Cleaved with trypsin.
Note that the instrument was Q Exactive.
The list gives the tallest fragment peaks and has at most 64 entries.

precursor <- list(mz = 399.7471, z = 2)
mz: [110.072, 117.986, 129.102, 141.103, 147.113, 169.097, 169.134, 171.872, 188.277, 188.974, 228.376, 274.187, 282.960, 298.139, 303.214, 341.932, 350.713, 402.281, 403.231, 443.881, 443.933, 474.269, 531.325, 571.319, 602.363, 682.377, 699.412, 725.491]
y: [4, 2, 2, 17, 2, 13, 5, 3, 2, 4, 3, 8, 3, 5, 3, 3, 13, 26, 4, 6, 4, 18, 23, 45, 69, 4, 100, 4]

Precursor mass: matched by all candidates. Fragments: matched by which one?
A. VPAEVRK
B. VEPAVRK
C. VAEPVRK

Option A. Matched b and y fragment ions: 6 for A, 4 for B and 4 for C.

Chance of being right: 99%
What each peak is: y1-H2O 129.102 | internal PA-CO 141.103 | y1 147.113 | internal PA 169.097 | a2 169.134 | internal PAE 298.139 | y2 303.214 | y3 402.281 | y4 531.325 | y5 602.363 | y6 699.412